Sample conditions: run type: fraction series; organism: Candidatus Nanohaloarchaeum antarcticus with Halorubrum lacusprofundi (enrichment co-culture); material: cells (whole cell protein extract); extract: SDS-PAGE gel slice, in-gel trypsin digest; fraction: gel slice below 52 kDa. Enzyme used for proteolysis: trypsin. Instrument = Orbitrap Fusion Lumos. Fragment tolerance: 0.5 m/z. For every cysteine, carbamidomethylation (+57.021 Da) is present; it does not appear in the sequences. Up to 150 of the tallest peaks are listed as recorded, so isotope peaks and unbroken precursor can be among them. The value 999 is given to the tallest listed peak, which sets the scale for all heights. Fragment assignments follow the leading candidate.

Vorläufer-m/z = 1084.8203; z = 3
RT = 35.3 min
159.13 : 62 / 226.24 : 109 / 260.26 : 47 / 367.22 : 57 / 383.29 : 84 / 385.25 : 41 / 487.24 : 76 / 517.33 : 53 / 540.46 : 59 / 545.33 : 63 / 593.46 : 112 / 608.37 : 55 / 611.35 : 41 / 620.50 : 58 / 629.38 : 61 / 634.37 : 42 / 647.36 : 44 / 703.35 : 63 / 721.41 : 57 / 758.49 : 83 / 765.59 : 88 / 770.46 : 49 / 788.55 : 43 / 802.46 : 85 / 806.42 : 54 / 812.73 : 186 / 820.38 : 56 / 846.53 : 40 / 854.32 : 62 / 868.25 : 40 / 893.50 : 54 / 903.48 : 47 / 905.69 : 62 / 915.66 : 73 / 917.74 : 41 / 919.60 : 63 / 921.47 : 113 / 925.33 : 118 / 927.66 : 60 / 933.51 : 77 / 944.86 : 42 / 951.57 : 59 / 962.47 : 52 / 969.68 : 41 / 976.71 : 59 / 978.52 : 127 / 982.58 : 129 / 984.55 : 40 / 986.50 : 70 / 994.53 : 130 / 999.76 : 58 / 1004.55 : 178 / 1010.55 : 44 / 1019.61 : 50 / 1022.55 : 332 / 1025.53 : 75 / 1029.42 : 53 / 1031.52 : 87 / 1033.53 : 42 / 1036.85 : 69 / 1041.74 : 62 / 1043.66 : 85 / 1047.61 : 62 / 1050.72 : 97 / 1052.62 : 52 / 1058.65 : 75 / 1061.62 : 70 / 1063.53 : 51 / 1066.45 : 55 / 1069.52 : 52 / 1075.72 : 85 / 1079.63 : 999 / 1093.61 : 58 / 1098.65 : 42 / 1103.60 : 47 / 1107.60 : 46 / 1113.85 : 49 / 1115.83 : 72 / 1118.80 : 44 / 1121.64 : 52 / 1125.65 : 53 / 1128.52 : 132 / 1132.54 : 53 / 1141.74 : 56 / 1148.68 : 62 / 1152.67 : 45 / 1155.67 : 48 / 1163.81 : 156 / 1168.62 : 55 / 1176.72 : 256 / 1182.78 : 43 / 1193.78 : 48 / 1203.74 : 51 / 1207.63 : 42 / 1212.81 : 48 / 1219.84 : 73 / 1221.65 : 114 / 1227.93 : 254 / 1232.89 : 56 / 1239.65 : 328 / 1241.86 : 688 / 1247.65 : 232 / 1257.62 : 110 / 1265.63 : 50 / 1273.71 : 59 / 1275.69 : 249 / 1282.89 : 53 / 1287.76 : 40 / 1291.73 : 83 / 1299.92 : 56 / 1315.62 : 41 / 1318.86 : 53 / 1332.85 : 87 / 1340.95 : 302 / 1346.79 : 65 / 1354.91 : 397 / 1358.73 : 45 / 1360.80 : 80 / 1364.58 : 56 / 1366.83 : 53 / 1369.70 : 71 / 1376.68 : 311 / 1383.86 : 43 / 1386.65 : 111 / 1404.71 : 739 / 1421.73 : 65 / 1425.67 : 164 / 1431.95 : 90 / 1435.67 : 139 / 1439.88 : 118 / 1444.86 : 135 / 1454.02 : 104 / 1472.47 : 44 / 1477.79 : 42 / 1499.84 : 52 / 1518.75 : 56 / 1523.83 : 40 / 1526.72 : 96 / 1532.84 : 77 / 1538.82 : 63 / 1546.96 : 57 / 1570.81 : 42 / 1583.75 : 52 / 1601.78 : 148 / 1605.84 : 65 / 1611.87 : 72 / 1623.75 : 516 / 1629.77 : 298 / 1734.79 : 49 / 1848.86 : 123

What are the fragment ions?
y2+ +LK at 260.26; y5+ +FSV at 593.46; y7+ +GD at 765.59; y7++ at 383.29; y9+ +GC at 982.58; y10+ +P at 1079.63; y11+ +C at 1239.65; y12+ +W at 1425.67; y13+ +T at 1526.72; y14+ +P at 1623.75; y14++ at 812.73; y16+ +PQ at 1848.86; y16++ at 925.33; b5+ at 629.38; b6+ +E at 758.49; b7+ +Y at 921.47; b8+ +T at 1022.55; b10+ +PG at 1176.72; b11+ +V at 1275.69; b12+ +E at 1404.71; b14+ +PQ at 1629.77; y10-H2O+ at 1061.62; y11-H2O+ at 1221.65; y14-H2O+ at 1605.84; b2-NH3+ at 226.24; b7-H2O+ at 903.48; b11-H2O+ at 1257.62; b12-H2O+ at 1386.65; b14-H2O+ at 1611.87; a8+ at 994.53; a11+ at 1247.65; a12+ at 1376.68; b8-H2O+ or y26+++ at 1004.55; imm W at 159.13

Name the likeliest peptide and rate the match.
- EIDRDEYTPGVEPQPTWCPGCGDFSVLK | 99%

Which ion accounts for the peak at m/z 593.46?
The identity of the m/z 593.46 peak is y5+: the last 5 residues (FSVLK), charge 1+.

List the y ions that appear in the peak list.
y2, y5, y7, y9, y10, y11, y12, y13, y14 and y16.

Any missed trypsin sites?
The peptide has 1, after R4.

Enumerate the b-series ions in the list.
b5, b6, b7, b8, b10, b11, b12 and b14.